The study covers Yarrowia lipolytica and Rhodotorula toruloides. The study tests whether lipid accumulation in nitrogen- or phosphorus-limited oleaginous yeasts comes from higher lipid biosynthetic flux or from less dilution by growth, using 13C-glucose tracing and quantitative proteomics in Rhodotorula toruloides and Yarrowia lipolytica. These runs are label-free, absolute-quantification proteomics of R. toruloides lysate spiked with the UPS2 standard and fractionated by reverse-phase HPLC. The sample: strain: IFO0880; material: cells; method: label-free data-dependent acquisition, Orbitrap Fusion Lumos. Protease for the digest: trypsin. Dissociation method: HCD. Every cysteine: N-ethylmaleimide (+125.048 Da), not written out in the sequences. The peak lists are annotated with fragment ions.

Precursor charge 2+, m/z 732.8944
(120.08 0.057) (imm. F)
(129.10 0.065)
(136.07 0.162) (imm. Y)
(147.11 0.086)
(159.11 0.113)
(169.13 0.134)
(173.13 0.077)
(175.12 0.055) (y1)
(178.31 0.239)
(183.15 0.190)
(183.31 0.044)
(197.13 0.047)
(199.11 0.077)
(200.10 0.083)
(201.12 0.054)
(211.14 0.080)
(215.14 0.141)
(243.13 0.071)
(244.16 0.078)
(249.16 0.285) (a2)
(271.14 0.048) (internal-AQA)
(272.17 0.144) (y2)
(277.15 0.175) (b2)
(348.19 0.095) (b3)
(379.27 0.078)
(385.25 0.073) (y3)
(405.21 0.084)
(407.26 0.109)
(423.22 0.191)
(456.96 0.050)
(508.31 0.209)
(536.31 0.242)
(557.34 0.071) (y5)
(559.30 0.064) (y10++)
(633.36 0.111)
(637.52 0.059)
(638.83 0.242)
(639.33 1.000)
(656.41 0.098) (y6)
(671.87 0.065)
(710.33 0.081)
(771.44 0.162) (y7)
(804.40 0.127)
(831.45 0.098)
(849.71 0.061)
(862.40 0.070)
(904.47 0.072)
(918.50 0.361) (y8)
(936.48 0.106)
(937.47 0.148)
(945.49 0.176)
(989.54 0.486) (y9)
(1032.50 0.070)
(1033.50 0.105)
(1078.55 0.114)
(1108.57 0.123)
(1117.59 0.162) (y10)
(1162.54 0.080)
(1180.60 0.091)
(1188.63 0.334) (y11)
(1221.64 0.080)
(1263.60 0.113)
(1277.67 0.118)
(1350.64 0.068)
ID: LYAQAFDVTALPR
Confidence in the match: 0.99
Alternative assignments: none in contention
PTMs: none | Elemental formula: C68H105N17O19 | Mass error: -2.1 ppm | Bonds covered: 10 of 12 | Measured neutral mass: 1463.774 Da